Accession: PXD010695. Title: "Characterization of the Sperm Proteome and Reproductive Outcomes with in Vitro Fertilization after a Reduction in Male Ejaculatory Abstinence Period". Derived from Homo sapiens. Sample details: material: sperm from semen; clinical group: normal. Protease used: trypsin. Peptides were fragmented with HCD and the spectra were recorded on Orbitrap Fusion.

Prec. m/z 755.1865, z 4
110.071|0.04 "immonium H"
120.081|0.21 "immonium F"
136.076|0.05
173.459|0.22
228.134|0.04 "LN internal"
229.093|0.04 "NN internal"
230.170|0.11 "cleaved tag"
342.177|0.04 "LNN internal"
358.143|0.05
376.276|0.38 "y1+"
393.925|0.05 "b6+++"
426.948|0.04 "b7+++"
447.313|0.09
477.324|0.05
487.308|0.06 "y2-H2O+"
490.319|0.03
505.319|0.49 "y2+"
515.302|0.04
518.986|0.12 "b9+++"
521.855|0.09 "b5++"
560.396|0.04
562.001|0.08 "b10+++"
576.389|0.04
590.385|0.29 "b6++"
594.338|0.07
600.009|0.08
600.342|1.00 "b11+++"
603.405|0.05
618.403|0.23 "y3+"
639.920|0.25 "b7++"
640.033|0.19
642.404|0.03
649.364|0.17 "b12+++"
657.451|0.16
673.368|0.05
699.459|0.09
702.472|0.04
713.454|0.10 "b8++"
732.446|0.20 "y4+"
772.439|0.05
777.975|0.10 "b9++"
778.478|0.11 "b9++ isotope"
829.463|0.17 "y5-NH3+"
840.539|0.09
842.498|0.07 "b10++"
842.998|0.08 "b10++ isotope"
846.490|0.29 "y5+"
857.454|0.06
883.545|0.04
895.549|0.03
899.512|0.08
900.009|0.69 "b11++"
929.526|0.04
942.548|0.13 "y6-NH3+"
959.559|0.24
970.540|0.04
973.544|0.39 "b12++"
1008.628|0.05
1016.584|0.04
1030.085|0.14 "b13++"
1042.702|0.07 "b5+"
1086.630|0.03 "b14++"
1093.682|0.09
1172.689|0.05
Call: (tmt)-K(tmt)TQLLHVFEEDFILNNLEK(tmt)
Probability correct: 99%
Could also be: -
Mass error: -1.2 ppm; Share of listed intensity explained: 74%; Bonds covered: 14 of 18